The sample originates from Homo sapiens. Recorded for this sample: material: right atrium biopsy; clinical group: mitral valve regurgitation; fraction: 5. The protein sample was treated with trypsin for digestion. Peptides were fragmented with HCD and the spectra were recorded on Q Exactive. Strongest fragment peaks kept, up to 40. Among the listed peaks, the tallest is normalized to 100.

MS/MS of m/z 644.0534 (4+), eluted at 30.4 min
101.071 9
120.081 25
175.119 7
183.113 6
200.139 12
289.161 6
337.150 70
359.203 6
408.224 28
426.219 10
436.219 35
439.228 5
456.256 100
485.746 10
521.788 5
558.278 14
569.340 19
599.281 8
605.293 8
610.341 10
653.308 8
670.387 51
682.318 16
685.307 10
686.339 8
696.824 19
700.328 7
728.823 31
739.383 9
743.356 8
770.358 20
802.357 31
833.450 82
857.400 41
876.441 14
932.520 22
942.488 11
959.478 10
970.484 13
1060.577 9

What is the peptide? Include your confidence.
SRWQQGNIFSC[+57.0215]SVM[+15.9949]HEALHNR (very high)

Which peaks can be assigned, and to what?
857.400,b7
728.823,y12^2+
802.357,y13^2+
120.081,imm F
770.358,y13-CH4SO^2+
696.824,y12-CH4SO^2+
558.278,b4
876.441,y7
970.484,b8
942.488,a8
426.219,y3
610.341,y5
959.478,y8-CH4SO
685.307,y11^2+
485.746,b8^2+
739.383,y6
101.071,imm Q
686.339,b5
743.356,b6
605.293,y10^2+
653.308,y11-CH4SO^2+
175.119,y1
289.161,y2
Probable second peptide in the scan: EPQVYTLPPSR, 2+, precursor 643.84. Ions: y3 359.203, y4 456.256, y5 569.340, y6 670.387, y7 833.450, y8 932.520, y9 1060.577